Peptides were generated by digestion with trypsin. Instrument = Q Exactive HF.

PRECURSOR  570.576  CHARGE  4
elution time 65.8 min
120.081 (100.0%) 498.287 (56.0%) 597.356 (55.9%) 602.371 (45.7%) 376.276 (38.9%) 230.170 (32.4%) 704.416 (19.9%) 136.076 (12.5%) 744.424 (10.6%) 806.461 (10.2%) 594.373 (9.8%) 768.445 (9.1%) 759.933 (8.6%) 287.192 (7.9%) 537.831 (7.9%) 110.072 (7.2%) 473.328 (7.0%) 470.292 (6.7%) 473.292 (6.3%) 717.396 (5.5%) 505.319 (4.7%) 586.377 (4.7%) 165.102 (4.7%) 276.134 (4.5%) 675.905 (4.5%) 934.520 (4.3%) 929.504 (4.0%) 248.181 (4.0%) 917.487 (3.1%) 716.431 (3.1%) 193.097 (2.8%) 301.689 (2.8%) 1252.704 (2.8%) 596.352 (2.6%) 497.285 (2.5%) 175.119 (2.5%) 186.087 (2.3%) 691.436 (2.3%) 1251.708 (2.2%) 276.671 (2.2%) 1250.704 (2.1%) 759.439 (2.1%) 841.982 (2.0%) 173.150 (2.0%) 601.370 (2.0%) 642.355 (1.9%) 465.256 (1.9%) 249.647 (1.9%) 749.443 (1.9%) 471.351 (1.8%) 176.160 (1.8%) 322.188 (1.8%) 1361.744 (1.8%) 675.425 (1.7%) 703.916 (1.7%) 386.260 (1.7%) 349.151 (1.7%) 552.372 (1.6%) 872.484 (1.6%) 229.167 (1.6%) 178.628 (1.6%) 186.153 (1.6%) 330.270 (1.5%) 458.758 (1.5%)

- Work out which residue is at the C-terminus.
  K, that is, lysine.

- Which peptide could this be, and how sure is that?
  [+229.1629]-GPNVFQGYLK[+229.1629]DPEK[+229.1629] 0.99

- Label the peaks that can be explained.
  376.276 → y1+
505.319 → y2+
602.371 → y3+
301.689 → y3++
717.396 → y4+
537.831 → y5++
594.373 → y6++
675.905 → y7++
704.416 → y8++
768.445 → y9++
841.982 → y10++
287.192 → b1+
498.287 → b3+
597.356 → b4+
744.424 → b5+
872.484 → b6+
929.504 → b7+
759.439 → y9-H2O++
759.933 → y9-NH3++
470.292 → a3+
716.431 → a5+
186.087 → QG internal
276.134 → FQ internal
349.151 → QGY internal
471.351 → LK[+229.1629] internal
473.292 → K[+229.1629]D internal
586.377 → LK[+229.1629]D internal
691.436 → GYLK[+229.1629] internal
749.443 → YLK[+229.1629]D internal
120.081 → Imm-F
136.076 → Imm-Y
230.170 → tag ion

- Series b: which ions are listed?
  b1, b3, b4, b5, b6 and b7.

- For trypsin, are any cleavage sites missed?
  Missed after K10; count 1.